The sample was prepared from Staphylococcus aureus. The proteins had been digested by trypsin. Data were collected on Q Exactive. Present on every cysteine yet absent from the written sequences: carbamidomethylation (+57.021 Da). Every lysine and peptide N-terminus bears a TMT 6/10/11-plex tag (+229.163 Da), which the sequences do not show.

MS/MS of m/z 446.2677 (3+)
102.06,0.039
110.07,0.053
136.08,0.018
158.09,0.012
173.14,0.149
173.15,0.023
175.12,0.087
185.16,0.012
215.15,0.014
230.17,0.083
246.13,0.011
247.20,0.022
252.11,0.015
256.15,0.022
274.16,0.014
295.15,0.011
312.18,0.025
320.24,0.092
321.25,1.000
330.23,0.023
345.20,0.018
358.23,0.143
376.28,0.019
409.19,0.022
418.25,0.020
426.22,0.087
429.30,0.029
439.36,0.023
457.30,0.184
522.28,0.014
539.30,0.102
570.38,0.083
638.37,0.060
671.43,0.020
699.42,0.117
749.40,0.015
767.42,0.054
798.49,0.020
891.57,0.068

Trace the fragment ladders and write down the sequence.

The neutral mass calculated from the precursor m/z 446.2677 and charge 3+ is 1335.781 Da.

The y-ion series, read from the C-terminus, with a start of 19.018 (water plus a proton):
y1 175.12: +156.10 = R
y2 312.18: +137.06 = H
y3 426.22: +114.04 = N
y4 539.30: +113.08 = L/I
y5 638.37: +99.07 = V
y6 767.42: +129.05 = E
Gap from the last y ion to MH+: 569.37 = an open gap

b-ion series, N-terminus onward, starting at 1.007 (a proton):
b1 358.23: +357.22 = Q with the terminal +229.16
b2 457.30: +99.07 = V
b3 570.38: +113.08 = L/I
b4 699.42: +129.04 = E
b5 798.49: +99.07 = V

So the match is QVLEVINHR, and its mass works out to 1335.783 Da. These steps cannot tell L from I.

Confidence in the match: confident
Fragment annotation: 457.30 [b(2)], 358.23 [b(1)], 699.42 [b(4)], 539.30 [y(4)], 426.22 [y(3)], 175.12 [y(1)], 570.38 [b(3)], 230.17 [tag ion], 638.37 [y(5)], 767.42 [y(6)], 110.07 [imm. H], 102.06 [imm. E], 429.30 [a(2)], 312.18 [y(2)], 330.23 [a(1)], 409.19 [y(3)-NH3], 671.43 [a(4)], 798.49 [b(5)], 749.40 [y(6)-H2O], 252.11 [int NH], 522.28 [y(4)-NH3], 158.09 [y(1)-NH3], 295.15 [y(2)-NH3]